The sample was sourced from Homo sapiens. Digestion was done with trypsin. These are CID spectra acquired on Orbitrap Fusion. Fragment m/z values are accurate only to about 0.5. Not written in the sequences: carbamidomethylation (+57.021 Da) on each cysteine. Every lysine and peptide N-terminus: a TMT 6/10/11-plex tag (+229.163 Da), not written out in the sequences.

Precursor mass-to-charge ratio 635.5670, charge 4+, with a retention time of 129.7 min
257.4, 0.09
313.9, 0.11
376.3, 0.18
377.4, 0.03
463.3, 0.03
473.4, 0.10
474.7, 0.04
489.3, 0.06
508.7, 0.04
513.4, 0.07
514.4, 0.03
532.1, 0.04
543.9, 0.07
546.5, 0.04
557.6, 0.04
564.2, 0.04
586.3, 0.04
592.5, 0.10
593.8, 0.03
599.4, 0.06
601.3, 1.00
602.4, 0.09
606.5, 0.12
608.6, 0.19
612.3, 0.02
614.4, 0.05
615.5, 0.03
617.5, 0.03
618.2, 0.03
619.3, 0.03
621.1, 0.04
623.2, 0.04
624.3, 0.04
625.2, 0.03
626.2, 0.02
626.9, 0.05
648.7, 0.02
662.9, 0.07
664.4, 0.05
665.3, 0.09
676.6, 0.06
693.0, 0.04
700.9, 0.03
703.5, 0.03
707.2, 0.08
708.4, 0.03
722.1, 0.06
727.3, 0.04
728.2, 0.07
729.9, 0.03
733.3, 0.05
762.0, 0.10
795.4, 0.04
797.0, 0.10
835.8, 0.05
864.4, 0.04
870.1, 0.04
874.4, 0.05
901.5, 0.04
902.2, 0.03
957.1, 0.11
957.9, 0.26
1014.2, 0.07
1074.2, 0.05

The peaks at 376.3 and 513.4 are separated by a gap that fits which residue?
The gap amounts to 137.1; the matching residue is histidine (H) at residue mass 137.1.

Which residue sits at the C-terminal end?
Lysine (K)

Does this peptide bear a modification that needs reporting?
No, none.

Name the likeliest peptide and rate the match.
DFTNYFGHLEGCGADLHK, firm

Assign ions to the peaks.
{"y1": 376.3, "y2": 513.4, "y2++": 257.4, "y3++": 313.9, "y9++": 608.6, "y10++": 665.3, "y12++": 762.0, "b8++": 606.5, "b9++": 662.9, "b13++": 864.4, "b15++": 957.9, "y1 13C": 377.4, "y2 13C": 514.4}

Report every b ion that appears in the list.
b8, b9, b13 and b15.

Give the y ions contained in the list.
y1, y2, y3, y9, y10 and y12.